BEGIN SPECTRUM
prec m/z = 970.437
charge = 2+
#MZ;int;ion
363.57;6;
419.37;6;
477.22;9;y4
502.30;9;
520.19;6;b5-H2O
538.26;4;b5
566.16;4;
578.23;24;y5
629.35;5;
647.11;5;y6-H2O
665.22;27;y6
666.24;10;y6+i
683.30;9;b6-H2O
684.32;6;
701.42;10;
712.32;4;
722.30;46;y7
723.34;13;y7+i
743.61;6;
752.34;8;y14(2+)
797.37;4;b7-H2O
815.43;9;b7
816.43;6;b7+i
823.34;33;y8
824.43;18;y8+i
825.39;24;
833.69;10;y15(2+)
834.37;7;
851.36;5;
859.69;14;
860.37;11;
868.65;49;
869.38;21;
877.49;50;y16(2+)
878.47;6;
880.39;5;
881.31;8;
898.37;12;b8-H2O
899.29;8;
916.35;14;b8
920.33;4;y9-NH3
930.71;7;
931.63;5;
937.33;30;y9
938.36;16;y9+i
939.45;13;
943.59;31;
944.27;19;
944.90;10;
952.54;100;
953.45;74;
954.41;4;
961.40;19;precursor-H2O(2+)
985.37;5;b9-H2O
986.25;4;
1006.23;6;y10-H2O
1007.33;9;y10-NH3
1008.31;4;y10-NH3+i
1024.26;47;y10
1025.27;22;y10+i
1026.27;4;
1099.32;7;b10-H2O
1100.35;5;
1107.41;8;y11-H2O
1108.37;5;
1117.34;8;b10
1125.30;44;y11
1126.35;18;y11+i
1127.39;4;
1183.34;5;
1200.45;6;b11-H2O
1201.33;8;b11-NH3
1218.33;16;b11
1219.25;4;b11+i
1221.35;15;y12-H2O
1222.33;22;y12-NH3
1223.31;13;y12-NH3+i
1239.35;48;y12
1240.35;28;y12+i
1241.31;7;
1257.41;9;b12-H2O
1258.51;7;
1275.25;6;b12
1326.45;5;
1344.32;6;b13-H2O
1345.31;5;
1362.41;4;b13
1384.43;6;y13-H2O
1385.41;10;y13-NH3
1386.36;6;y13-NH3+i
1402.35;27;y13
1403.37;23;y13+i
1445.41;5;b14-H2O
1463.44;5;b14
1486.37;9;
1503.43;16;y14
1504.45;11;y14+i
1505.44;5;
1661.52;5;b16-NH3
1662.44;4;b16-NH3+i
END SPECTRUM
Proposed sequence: SVSYTYNTSNTGSTNTSR - firm, 99%
Share of listed intensity explained: 62% | Backbone bonds with an ion: 13 of 17 | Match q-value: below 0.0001 | Taxon: Bemisia tabaci

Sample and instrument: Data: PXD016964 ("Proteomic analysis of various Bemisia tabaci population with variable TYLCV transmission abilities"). The sample derives from Bemisia tabaci. The protein sample was treated with trypsin for digestion. Instrument used: LTQ Orbitrap Velos. Low-resolution MS/MS; allow 0.5 m/z on fragment masses.